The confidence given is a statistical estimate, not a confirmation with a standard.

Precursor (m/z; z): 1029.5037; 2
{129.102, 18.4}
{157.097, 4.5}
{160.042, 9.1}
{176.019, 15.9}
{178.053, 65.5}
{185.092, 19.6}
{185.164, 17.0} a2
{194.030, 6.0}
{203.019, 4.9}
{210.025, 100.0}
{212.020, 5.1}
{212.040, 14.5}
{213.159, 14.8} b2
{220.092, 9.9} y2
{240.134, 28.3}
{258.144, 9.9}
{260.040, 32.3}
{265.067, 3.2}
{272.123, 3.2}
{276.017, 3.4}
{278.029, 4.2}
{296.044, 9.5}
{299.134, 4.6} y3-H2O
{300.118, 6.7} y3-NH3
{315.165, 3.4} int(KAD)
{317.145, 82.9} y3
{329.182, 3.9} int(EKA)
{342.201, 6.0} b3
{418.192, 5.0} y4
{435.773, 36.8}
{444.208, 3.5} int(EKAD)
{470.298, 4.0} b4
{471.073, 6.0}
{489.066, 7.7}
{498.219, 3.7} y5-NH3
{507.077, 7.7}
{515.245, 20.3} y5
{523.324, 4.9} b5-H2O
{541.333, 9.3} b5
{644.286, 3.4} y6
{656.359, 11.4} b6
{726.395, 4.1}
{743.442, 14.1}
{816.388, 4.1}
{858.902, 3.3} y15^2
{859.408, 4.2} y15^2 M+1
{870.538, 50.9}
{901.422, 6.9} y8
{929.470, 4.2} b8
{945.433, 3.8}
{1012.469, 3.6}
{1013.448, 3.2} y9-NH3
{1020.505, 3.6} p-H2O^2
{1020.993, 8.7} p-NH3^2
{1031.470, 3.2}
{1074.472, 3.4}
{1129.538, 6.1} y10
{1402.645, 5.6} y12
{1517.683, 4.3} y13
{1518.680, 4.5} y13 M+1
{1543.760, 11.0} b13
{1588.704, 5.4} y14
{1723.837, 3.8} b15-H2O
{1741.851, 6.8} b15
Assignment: IVEKADSWVEKEEPTPSN
Estimated probability: 0.99
Modified residues: none | Formula: C90H140N22O33 | Explained intensity: 37% | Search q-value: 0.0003 | Protein's organism: Mus musculus | Neutral mass: 2056.993 Da | Residues whose order the peaks leave open: I1-V2, S7-W8, V9-E10, K11-E12, S17-N18

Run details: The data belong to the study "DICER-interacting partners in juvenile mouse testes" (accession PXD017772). This sample is of Mus musculus origin. The study asks which proteins interact with the endonuclease DICER in male germ cells, as part of work on DICER's role in processing pericentric major satellite repeat transcripts during spermatogenesis. DICER was immunoprecipitated from juvenile mouse testis lysate in two replicates and compared with a rabbit IgG control immunoprecipitation. Sample conditions: material: testis lysate; time: 17-18 days postpartum; treatment: anti-DICER immunoprecipitation; extract: immunoprecipitate, on-bead trypsin digest. Peptides were produced with trypsin as the protease. The instrument in this experiment was Q Exactive HF-X; ions were fragmented by HCD.